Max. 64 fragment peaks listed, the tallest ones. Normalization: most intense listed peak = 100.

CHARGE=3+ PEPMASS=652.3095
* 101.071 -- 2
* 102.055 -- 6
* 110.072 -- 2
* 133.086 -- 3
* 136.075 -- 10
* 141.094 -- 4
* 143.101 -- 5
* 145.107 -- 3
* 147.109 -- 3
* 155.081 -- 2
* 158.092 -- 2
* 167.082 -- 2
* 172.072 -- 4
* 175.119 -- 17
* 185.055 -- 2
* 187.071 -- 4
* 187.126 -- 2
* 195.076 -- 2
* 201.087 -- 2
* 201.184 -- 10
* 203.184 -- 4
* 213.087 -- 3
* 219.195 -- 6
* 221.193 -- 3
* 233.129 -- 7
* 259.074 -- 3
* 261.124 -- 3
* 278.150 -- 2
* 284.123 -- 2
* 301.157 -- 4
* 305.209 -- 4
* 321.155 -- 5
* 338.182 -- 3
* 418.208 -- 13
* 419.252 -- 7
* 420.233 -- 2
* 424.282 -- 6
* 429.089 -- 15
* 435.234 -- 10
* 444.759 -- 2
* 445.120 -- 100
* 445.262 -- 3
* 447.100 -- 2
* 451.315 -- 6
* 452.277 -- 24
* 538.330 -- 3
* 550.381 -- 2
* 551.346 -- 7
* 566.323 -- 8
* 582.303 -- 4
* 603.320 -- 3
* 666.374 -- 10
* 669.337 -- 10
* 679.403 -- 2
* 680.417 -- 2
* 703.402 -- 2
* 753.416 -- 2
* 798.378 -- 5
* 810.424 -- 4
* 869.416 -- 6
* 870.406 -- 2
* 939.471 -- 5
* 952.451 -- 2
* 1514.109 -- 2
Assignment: [iTRAQ8plex]-FVDSGEM[Oxidation]AESFPYR - 95%; else [iTRAQ8plex]-FVDSGEMSESFPYR - 5%
More than one sequence is compatible with the scan.
Mods: an iTRAQ 8-plex tag on the N-terminus and oxidation on M7 | Chemical formula: C80[13C]7H127N20[15N]O28S | Bonds covered: 13 of 13 | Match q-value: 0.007 | Source protein: histone acetyltransferase (Ep300, A0ABK0LGW0) | Position in protein: 1351-1364
Ion assignments for the first candidate: [(175.119, "y1+"), (338.182, "y2+"), (435.234, "y3+"), (582.303, "y4+"), (669.337, "y5+"), (798.378, "y6+"), (869.416, "y7+"), (452.277, "b1+"), (551.346, "b2+"), (666.374, "b3+"), (753.416, "b4+"), (810.424, "b5+"), (939.471, "b6+"), (158.092, "y1-NH3+"), (321.155, "y2-NH3+"), (418.208, "y3-NH3+"), (952.451, "y8-CH4SO+"), (424.282, "a1+"), (102.055, "E immonium"), (136.075, "Y immonium"), (305.209, "intact tag"), (870.406, "y7+ iso1")]

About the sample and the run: Sample: Rattus rattus. Sample conditions: material: INS-1E insulinoma cells; strain: INS-1E. Proteins were proteolysed with trypsin. Note that the data were acquired on LTQ Orbitrap Velos with HCD fragmentation.